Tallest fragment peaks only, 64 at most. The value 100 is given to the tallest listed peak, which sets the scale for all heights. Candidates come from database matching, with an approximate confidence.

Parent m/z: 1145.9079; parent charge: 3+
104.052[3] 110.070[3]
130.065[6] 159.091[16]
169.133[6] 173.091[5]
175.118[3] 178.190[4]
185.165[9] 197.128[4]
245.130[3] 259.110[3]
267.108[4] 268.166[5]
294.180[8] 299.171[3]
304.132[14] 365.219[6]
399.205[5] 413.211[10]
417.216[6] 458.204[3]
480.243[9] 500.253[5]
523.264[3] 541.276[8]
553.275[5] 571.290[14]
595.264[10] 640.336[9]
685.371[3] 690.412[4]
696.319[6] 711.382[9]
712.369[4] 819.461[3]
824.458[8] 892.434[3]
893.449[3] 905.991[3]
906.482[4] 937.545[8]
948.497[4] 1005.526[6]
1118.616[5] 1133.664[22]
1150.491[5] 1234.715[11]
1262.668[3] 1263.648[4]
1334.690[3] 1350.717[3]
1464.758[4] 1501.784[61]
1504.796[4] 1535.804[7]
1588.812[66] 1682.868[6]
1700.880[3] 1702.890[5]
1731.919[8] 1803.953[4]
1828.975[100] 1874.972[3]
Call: VIGQFEC[Carbamidomethyl]VC[Carbamidomethyl]GLSWAPPVADDTPVLLAVQHEK, 90%
PTMs: carbamidomethylation on C7 and carbamidomethylation on C9
Formula: C154H239N39O46S2
Precursor error: +0.5 ppm
Matched intensity: 50%
Backbone bonds with an ion: 13 of 30
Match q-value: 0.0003
Precursor neutral mass: 3434.702 Da
Identified fragments:
110.07,immonium H
159.09,immonium W
169.13,PV-28 internal
185.17,a2
197.13,PV internal
267.11,HE internal
268.17,PVA internal
294.18,PPV internal
299.17,IGQ internal
365.22,APPV internal
413.21,y3
480.24,PPVAD internal
523.26,y4-18
541.28,y4
640.34,y5
711.38,y6
824.46,y7
905.99,y17-18^2+
906.48,y17-17^2+
937.55,y8
1133.66,y10
1150.49,b10
1234.72,y11
1464.76,y13
1535.80,y14
1731.92,y16
1828.98,y17

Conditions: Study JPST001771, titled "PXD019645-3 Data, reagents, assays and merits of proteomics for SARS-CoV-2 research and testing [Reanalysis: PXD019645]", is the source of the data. Recorded for this sample: material: cells. Digestion protease: trypsin. Mass spectrometer: Orbitrap Fusion Lumos.